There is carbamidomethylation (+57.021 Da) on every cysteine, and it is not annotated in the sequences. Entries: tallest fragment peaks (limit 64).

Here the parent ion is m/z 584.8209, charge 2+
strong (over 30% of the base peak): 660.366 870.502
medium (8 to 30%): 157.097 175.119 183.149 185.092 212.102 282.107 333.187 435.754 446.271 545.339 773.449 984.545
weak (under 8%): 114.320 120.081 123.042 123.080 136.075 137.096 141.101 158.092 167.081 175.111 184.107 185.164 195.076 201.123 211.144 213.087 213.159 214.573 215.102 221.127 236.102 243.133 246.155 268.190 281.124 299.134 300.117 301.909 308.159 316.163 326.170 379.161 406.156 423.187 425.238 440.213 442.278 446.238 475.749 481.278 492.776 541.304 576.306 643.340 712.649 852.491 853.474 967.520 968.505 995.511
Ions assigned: 175.119 = y(1)+ | 246.155 = y(2)+ | 333.187 = y(3)+ | 446.271 = y(4)+ | 545.339 = y(5)+ | 660.366 = y(6)+ | 773.449 = y(7)+ | 870.502 = y(8)+ | 435.754 = y(8)++ | 984.545 = y(9)+ | 492.776 = y(9)++ | 541.304 = y(10)++ | 185.092 = b(2)+ | 299.134 = b(3)+ | 158.092 = y(1)-NH3+ | 316.163 = y(3)-NH3+ | 643.340 = y(6)-NH3+ | 852.491 = y(8)-H2O+ | 853.474 = y(8)-NH3+ | 967.520 = y(9)-NH3+ | 167.081 = b(2)-H2O+ | 281.124 = b(3)-H2O+ | 282.107 = b(3)-NH3+ | 379.161 = b(4)-NH3+ | 157.097 = a(2)+ | 576.306 = precursor-NH3++ | 183.149 = internal PL-CO | 184.107 = internal PN-CO | 185.164 = internal VI-CO | 201.123 = internal IS | 211.144 = internal PL | 212.102 = internal PN | 213.159 = internal VI | 215.102 = internal DV | 326.170 = internal PLD | 425.238 = internal PLDV | 440.213 = internal NPLD
Putative peptide: SPNPLDVISAR (prob. 99%)
Elemental formula: C50H85N15O17
Calculated monoisotopic mass: 1167.6248 Da
Matched intensity: 87%
Backbone bonds with an ion: 10 of 10
Protein match: Collagen alpha-6(VI) chain (COL6A6, A0A2B4SLF6)
Position in protein: 819-829
Protein's organism: Stylophora pistillata
Neutral mass: 1167.627 Da
Residues the ladder does not order: none

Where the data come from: Sample source (organism): Stylophora pistillata. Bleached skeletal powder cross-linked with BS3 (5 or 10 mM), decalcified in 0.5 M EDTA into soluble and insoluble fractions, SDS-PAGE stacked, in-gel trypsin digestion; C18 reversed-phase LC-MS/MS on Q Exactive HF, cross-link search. Enzyme: trypsin. Instrument | Q Exactive HF.